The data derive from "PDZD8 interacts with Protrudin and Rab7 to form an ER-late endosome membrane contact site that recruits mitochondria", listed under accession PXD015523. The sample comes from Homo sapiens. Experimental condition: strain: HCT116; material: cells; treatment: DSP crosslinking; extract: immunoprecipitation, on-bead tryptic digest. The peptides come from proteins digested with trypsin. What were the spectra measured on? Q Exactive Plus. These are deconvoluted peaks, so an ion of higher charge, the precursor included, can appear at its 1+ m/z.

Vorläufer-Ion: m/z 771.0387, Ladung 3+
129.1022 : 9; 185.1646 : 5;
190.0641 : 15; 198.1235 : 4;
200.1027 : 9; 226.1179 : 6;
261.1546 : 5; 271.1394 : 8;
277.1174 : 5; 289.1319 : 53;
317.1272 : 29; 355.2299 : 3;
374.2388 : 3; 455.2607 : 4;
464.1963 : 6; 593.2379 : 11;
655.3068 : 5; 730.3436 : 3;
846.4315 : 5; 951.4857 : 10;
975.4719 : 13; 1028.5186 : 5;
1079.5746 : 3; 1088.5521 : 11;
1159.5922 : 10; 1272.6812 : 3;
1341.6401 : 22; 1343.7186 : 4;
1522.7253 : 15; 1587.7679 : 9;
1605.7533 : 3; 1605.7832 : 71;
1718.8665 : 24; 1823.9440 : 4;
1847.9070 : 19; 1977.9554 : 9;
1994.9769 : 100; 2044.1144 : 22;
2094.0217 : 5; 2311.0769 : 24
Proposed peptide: [+57.0215]-C[+57.0215]VFELPAENDKPHDVEINK [likely]
Peak assignments:
129.1022 y1-18
190.0641 a1
261.1546 y2
277.1174 internal FE
289.1319 a2
317.1272 b2
374.2388 y3
464.1963 b3
593.2379 b4
655.3068 internal PAENDK
951.4857 y8
1079.5746 y9
1587.7679 y14-18
1605.7832 y14
1718.8665 y15
1847.9070 y16
1977.9554 y17-17
1994.9769 y17